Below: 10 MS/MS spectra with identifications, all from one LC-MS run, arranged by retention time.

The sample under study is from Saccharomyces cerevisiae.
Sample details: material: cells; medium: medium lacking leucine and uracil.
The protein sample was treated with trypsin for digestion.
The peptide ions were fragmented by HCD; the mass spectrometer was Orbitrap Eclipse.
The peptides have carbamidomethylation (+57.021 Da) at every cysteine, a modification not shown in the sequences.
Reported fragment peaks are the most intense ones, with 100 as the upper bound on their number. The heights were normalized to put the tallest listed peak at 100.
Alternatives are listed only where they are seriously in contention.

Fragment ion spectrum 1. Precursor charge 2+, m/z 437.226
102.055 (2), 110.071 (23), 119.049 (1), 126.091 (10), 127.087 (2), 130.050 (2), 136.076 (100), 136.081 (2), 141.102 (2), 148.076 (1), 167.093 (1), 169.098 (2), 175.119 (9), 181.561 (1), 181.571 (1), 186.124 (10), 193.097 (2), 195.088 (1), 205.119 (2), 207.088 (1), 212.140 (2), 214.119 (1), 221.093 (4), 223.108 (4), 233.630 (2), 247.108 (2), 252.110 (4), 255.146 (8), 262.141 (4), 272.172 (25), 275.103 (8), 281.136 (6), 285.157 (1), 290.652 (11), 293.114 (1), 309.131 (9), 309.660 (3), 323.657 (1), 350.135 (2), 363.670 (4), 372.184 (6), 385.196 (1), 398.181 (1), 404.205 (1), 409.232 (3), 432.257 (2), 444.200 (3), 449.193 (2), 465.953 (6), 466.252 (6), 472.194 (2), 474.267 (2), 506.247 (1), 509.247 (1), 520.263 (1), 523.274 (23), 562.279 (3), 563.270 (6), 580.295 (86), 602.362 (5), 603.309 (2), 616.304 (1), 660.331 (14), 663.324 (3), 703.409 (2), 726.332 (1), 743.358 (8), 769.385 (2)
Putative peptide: NVGETTPR (prob. 90%)
Elemental formula: C35H60N12O14 | Explained intensity: 15% | Bonds covered: 5 of 7 | Observed mass: 872.437 Da
Fragment matches: 272.172: y(2), 660.331: y(6), 186.124: a(2), 175.119: y(1), 255.146: y(2)-NH3, 474.267: y(4), 102.055: immonium E, 603.309: y(5), 214.119: b(2)

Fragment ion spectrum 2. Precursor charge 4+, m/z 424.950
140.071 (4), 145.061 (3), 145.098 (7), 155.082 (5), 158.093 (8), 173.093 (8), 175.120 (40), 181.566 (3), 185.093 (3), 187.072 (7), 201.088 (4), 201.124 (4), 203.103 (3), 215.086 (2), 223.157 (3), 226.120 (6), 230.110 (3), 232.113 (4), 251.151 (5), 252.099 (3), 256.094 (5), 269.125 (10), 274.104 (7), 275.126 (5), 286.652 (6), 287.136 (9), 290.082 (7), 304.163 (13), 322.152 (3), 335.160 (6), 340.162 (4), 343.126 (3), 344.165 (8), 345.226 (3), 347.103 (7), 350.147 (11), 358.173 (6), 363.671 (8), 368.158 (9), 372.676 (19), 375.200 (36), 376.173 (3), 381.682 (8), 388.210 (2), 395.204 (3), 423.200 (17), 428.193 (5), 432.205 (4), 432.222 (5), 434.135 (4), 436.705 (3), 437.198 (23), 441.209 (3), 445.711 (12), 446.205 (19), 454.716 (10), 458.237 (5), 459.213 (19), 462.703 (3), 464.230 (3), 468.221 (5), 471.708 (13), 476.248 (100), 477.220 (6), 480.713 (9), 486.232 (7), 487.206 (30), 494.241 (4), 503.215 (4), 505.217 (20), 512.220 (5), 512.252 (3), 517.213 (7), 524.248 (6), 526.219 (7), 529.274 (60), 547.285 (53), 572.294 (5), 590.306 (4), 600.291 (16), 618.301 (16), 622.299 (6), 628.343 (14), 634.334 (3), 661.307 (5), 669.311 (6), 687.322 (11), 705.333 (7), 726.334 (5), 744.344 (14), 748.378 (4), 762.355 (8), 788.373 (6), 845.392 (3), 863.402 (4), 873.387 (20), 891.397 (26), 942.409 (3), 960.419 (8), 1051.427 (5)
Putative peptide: ETHHISGECVATAER (prob. 99%)
Elemental formula: C68H109N23O26S | Explained intensity: 75% | Bonds covered: 12 of 14 | Observed mass: 1695.771 Da
Fragment matches: 476.248: y(4), 529.274: y(5)-H2O, 547.285: y(5), 175.120: y(1), 375.200: y(3), 487.206: b(4)-H2O, 891.397: b(8), 437.198: b(8)-H2O(2+), 505.217: b(4), 873.387: b(8)-H2O, 372.676: b(7)-H2O(2+), 446.205: b(8)(2+), 618.301: b(5), 600.291: b(5)-H2O, 744.344: b(7)-H2O, 628.343: y(6)-H2O, 304.163: y(2), 687.322: b(6)-H2O, 350.147: b(3)-H2O, 287.136: y(2)-NH3, 368.158: b(3), 173.093: int AT, 762.355: b(7), 158.093: y(1)-NH3, 344.165: b(6)-H2O(2+), 381.682: b(7)(2+), 290.082: int EC, 517.213: b(9)-H2O(2+), 145.098: int AT-CO, 274.104: int SGE, 526.219: b(9)(2+), 705.333: b(6), 187.072: int GE, 347.103: int GEC, 358.173: y(3)-NH3, 788.373: y(7)-H2O, 477.220: a(4), 251.151: int HI, 256.094: int SGE-H2O, 1051.427: b(9), 468.221: y(8)(2+), 458.237: y(4)-H2O, 275.126: int HH, 155.082: int AT-H2O, 340.162: a(3), 201.088: int AE, 434.135: int SGEC, 201.124: int IS, 863.402: a(8), 590.306: a(5), 376.173: int THH, 223.157: int HI-CO, 203.103: a(2), 145.061: int SG, 395.204: int HISG, 388.210: int HHI

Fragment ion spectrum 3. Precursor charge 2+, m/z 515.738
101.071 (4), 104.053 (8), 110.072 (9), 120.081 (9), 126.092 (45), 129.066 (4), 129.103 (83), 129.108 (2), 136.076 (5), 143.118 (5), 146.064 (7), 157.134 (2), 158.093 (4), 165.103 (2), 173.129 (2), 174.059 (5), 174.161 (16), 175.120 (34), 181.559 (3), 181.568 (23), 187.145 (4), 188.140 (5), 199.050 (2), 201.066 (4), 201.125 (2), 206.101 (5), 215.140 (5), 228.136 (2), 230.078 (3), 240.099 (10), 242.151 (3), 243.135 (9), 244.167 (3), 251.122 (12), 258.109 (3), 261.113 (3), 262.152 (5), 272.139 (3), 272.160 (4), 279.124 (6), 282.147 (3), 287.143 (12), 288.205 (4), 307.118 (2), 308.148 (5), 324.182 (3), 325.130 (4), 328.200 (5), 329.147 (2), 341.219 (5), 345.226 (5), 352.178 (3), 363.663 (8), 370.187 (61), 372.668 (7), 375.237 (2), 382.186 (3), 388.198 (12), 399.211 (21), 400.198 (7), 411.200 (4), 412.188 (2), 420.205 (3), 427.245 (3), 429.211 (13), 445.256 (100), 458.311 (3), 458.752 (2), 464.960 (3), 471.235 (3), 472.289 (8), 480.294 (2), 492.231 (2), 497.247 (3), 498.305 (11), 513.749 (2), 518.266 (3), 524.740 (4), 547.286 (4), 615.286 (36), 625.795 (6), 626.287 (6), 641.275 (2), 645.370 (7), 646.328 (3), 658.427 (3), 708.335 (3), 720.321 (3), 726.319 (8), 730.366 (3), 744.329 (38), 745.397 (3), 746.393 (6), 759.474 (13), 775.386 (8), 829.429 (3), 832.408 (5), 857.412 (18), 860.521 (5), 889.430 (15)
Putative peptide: (+42.01)-MLETDHSR (prob. 99%)
Elemental formula: C41H67N13O16S | Explained intensity: 27% | Bonds covered: 6 of 7 | Observed mass: 1029.461 Da
Fragment matches: 744.329: y(6), 615.286: y(5), 175.120: y(1), 399.211: y(3), 857.412: y(7), 429.211: y(7)(2+), 287.143: b(2), 110.072: immonium H, 104.053: immonium M, 363.663: y(6)-H2O(2+), 726.319: y(6)-H2O, 146.064: a(1), 372.668: y(6)(2+), 174.059: b(1), 308.148: y(5)(2+), 262.152: y(2), 158.093: y(1)-NH3, 420.205: y(7)-H2O(2+), 382.186: y(3)-NH3

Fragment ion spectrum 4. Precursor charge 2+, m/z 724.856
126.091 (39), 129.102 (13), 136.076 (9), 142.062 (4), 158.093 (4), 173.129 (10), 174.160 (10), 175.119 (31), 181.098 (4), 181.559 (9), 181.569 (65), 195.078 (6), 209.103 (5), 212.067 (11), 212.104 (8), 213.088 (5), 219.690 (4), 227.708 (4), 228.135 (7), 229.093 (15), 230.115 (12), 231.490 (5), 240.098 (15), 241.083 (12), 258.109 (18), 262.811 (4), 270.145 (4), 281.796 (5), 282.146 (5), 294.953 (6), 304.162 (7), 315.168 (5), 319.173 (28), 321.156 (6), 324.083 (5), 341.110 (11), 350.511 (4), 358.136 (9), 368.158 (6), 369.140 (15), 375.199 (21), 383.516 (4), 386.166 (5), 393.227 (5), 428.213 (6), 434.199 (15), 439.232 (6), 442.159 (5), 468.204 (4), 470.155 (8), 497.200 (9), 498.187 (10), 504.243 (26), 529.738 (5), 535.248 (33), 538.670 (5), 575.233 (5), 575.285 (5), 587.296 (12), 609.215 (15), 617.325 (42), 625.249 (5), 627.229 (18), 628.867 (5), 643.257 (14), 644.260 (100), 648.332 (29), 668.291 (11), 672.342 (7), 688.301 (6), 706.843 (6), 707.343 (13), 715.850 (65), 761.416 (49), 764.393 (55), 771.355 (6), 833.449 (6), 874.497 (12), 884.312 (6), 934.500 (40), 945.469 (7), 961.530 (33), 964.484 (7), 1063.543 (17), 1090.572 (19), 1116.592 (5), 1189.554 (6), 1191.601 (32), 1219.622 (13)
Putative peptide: QEQEK(+42.01)FLEAER (prob. 99%)
Elemental formula: C62H97N17O23 | Explained intensity: 41% | Bonds covered: 9 of 10 | Observed mass: 1447.697 Da
Fragment matches: 715.850: p-H2O(2+), 764.393: y(6), 617.325: y(5), 934.500: y(7), 126.091: immonium K(ac)-NH3, 1191.601: y(9), 175.119: y(1), 504.243: y(4), 375.199: y(3), 258.109: b(2), 1063.543: y(8), 240.098: b(2)-H2O, 369.140: b(3)-NH3, 241.083: b(2)-NH3, 230.115: a(2), 587.296: y(9)-H2O(2+), 668.291: b(5)-NH3, 498.187: b(4)-NH3, 497.200: b(4)-H2O, 304.162: y(2), 945.469: b(7), 368.158: b(3)-H2O, 428.213: int QEK(+42.01), 386.166: b(3), 575.285: int QEK(+42.01)F, 158.093: y(1)-NH3

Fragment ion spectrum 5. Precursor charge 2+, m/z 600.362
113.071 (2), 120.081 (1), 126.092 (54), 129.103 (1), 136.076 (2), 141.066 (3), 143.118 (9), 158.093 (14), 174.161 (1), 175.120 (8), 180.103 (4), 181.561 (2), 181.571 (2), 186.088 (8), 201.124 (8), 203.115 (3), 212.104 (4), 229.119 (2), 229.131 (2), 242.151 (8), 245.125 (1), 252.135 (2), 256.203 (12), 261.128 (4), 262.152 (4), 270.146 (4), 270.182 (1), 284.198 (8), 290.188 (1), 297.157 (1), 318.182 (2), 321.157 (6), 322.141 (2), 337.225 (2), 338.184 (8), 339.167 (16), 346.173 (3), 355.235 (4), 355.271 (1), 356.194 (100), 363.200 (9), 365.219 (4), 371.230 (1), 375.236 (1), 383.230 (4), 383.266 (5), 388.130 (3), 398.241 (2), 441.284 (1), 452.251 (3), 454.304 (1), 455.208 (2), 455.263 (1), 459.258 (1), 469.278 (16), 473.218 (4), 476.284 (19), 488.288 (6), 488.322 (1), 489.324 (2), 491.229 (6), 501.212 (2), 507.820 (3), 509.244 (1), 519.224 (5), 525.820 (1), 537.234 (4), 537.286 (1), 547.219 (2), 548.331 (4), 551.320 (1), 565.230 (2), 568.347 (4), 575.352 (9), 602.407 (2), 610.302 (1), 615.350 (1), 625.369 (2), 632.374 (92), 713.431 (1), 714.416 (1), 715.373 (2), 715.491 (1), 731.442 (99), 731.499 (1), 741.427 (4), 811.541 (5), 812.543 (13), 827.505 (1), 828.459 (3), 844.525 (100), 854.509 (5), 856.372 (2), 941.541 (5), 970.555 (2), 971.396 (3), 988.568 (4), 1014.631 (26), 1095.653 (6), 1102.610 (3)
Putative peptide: NAK(+42.01)LVGVITSR (prob. 99%)
Elemental formula: C52H94N16O16 | Explained intensity: 78% | Bonds covered: 9 of 10 | Observed mass: 1198.709 Da
Fragment matches: 356.194: b(3), 844.525: y(8), 731.442: y(7), 632.374: y(6), 126.092: immonium K(ac)-NH3, 1014.631: y(9), 476.284: y(4), 469.278: b(4), 339.167: b(3)-NH3, 158.093: a(2), 256.203: int K(+42.01)L-CO, 363.200: y(3), 575.352: y(5), 143.118: immonium K(ac), 338.184: b(3)-H2O, 175.120: y(1), 186.088: b(2), 284.198: int K(+42.01)L, 242.151: int AK(+42.01), 383.266: int K(+42.01)LV, 355.235: int AK(+42.01)L, 262.152: y(2), 568.347: b(5), 507.820: y(9)(2+), 452.251: b(4)-NH3, 346.173: y(3)-NH3, 625.369: b(6), 459.258: y(4)-NH3, 713.431: y(7)-H2O, 551.320: b(5)-NH3, 245.125: y(2)-NH3, 454.304: int AK(+42.01)LV, 827.505: y(8)-NH3, 270.182: int LVG, 714.416: y(7)-NH3, 441.284: a(4), 371.230: int GVIT, 615.350: y(6)-NH3
Likely interfering peptide: IM(+15.99)ILDPQVTR, charge 2, m/z 601.34; its peaks: 261.128: b(2), 375.236: y(3), 715.373: y(6), 828.459: y(7), 941.541: y(8)

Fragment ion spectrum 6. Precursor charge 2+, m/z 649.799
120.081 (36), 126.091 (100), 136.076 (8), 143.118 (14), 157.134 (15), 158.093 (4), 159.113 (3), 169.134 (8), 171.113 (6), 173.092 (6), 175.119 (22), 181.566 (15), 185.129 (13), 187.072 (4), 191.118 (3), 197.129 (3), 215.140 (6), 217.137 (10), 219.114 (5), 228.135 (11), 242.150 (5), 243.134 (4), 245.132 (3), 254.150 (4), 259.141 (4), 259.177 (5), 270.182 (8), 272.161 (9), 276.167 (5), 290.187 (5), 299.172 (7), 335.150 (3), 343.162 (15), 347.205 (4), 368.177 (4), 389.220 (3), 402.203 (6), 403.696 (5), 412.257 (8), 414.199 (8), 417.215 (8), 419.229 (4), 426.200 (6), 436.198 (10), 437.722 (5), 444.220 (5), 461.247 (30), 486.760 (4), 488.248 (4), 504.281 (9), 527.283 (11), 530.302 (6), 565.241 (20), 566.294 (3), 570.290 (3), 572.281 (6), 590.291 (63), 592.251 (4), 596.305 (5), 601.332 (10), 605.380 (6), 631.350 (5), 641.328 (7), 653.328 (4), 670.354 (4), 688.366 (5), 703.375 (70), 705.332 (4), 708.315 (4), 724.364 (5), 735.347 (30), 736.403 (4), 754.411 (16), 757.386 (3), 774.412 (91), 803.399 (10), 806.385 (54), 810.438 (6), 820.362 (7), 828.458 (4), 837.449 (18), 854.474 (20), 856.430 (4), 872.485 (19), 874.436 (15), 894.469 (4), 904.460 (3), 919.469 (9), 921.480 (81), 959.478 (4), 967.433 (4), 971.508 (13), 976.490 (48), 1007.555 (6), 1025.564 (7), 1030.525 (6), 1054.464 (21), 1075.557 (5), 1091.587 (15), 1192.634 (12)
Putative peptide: IMSFDIECAGR (prob. 90%)
Elemental formula: C54H87N15O18S2 | Explained intensity: 9% | Bonds covered: 6 of 10 | Observed mass: 1297.583 Da
Fragment matches: 120.081: immonium F, 175.119: y(1), 1054.464: y(9), 217.137: a(2), 820.362: y(7), 705.332: y(6), 967.433: y(8), 158.093: y(1)-NH3, 592.251: y(5), 245.132: b(2)

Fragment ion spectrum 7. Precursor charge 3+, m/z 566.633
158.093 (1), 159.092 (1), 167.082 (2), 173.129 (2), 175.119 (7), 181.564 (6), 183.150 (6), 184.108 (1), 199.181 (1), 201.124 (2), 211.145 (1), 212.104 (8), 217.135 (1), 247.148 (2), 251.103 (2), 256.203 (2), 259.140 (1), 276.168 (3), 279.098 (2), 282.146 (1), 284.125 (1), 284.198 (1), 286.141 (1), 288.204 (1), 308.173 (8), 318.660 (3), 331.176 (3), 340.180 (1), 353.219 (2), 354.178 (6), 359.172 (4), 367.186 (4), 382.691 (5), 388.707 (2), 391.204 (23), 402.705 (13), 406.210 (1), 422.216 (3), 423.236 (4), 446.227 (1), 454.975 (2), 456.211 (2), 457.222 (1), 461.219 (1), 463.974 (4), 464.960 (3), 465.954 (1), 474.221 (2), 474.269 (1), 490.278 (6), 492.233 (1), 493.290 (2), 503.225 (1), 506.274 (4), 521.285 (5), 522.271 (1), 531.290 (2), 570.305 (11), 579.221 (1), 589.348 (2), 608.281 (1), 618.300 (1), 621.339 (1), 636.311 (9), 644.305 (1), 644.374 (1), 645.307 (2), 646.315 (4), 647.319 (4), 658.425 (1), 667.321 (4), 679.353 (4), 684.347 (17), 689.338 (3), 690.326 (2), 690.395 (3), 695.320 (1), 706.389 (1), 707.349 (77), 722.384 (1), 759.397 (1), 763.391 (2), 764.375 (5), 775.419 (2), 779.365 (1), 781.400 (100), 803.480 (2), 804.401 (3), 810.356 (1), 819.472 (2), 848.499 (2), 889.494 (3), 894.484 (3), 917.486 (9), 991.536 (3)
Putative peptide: K(+42.01)HNVDAPIPNFFTR (prob. 90%); alternatively (+42.01)-KHNVDAPIPNFFTR (prob. 5%)
Elemental formula: C78H116N22O21 | Explained intensity: 76% | Bonds covered: 12 of 13 | Observed mass: 1696.877 Da
Fragment matches (best match): 781.400: y(6), 707.349: b(6), 391.204: y(6)(2+), 684.347: y(5), 402.705: b(7)(2+), 570.305: y(4), 636.311: b(5), 917.486: b(8), 308.173: b(2), 212.104: int PN, 175.119: y(1), 354.178: b(6)(2+), 183.150: int PI-CO, 521.285: b(4), 382.691: y(6)-NH3(2+), 423.236: y(3), 667.321: y(5)-NH3, 679.353: a(6), 359.172: int PNF, 422.216: b(3), 318.660: b(5)(2+), 689.338: b(6)-H2O, 889.494: a(8), 991.536: y(8), 276.168: y(2), 894.484: y(7), 804.401: b(7), 690.326: b(6)-NH3, 493.290: a(4), 763.391: y(6)-H2O, 211.145: int PI, 284.125: int DAP, 618.300: b(5)-H2O, 406.210: y(3)-NH3, 286.141: int VDA, 158.093: y(1)-NH3, 184.108: int PN-CO, 259.140: y(2)-NH3

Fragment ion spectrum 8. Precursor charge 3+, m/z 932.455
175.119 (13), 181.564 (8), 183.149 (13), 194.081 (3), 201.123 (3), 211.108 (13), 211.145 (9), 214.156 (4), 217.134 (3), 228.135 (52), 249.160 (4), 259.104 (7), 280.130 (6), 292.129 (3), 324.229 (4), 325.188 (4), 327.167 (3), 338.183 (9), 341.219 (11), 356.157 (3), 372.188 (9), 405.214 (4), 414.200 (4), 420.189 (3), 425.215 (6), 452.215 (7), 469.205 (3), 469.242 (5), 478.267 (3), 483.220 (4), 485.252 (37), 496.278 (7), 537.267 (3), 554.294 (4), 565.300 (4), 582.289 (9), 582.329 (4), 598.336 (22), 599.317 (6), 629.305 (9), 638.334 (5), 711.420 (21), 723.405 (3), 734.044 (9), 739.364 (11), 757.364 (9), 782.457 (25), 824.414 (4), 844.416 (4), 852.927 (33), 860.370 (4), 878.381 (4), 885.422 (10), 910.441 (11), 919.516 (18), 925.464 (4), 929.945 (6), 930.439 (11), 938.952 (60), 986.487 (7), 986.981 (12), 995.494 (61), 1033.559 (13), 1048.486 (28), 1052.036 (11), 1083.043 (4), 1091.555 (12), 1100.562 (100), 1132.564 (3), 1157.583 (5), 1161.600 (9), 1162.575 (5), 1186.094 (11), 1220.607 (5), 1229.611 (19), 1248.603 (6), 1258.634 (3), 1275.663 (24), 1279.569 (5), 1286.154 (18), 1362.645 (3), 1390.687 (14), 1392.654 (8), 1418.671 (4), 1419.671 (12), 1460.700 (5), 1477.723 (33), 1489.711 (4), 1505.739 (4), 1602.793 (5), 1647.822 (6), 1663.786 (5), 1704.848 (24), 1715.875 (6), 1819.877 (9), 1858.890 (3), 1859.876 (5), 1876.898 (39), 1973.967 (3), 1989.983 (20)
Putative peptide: IYQQSVK(+42.01)ENPFGNSIYQQGFYSR (prob. 85%); alternatively other (prob. 15%)
Elemental formula: C127H183N33O39 | Explained intensity: 11% | Bonds covered: 12 of 22 | Observed mass: 2794.343 Da
Fragment matches: 1048.486: y(8), 1229.611: b(10), 175.119: y(1), 1419.671: y(12), 885.422: y(7), 629.305: y(5), 757.364: y(6), 1248.603: y(10), 425.215: y(3), 1663.786: y(14), 249.160: a(2), 405.214: b(3), 1362.645: y(11), 1132.564: b(9)

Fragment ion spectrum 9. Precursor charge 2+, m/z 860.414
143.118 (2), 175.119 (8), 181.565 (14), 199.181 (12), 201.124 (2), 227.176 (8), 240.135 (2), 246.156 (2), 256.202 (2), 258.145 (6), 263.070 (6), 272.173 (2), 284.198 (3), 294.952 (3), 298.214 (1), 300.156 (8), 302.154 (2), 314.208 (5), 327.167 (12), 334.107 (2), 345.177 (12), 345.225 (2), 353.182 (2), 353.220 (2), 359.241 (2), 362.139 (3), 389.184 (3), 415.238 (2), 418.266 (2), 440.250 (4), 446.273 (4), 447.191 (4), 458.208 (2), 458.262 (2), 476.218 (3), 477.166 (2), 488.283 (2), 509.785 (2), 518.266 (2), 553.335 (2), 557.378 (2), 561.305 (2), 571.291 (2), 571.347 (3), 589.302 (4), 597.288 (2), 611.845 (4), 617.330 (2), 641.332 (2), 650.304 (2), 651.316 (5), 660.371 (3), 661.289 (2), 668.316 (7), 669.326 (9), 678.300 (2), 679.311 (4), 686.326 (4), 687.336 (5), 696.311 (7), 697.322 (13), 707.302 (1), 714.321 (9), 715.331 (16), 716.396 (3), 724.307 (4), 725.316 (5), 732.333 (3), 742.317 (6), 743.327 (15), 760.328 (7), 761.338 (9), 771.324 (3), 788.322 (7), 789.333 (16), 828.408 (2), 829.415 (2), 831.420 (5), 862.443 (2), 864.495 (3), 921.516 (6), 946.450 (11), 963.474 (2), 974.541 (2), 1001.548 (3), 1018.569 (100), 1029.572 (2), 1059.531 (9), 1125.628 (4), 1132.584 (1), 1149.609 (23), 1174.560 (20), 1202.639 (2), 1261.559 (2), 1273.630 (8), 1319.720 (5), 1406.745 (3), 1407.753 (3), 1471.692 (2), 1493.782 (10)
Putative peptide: LADM(+15.99)VDIDDVEEALR (prob. 90%)
Elemental formula: C71H118N18O29S | Explained intensity: 16% | Bonds covered: 11 of 14 | Observed mass: 1718.813 Da
Fragment matches: 1174.560: y(10), 946.450: y(8), 1059.531: y(9), 175.119: y(1), 1273.630: y(11), 300.156: b(3), 831.420: y(7), 447.191: b(4), 716.396: y(6), 617.330: y(5), 359.241: y(3), 828.408: p-CH4SO(2+), 661.289: b(6), 1471.692: y(13)-CH4SO, 488.283: y(4), 597.288: b(6)-CH4SO

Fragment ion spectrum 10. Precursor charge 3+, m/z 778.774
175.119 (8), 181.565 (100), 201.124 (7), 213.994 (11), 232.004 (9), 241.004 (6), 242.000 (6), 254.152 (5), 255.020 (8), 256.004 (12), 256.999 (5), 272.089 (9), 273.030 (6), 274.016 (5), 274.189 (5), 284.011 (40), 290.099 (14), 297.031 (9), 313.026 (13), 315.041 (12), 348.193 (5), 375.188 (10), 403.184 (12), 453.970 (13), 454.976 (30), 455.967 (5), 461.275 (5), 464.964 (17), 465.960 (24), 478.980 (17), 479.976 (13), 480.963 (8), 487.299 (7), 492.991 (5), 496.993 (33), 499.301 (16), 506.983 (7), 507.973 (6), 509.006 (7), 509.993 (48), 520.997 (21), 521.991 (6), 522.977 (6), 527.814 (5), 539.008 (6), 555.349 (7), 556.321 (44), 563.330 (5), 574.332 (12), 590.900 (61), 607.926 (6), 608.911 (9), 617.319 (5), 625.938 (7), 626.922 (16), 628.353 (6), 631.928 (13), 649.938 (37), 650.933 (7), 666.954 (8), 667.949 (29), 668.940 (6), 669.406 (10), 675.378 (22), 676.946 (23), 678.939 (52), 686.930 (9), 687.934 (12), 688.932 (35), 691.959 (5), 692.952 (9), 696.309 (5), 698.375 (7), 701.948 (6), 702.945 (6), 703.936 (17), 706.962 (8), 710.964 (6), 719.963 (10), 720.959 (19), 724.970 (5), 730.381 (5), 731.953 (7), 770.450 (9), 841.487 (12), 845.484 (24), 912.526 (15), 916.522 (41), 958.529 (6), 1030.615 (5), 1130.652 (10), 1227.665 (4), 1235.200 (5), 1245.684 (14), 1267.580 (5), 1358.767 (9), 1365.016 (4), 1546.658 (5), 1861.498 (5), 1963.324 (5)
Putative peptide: SSDILTVFLIDTIAK(+42.01)TSNVVR (prob. 99%)
Elemental formula: C104H176N26O34 | Explained intensity: 19% | Bonds covered: 13 of 20 | Observed mass: 2333.300 Da
Fragment matches: 556.321: y(5)-H2O, 916.522: y(8), 845.484: y(7), 675.378: y(6), 1245.684: y(11), 290.099: b(3), 574.332: y(5), 403.184: b(4), 375.188: a(4), 1130.652: y(10), 272.089: b(3)-H2O, 1358.767: y(12), 175.119: y(1), 698.375: b(7)-H2O, 487.299: y(4), 958.529: b(9)-H2O, 274.189: y(2), 617.319: b(6), 1227.665: y(11)-H2O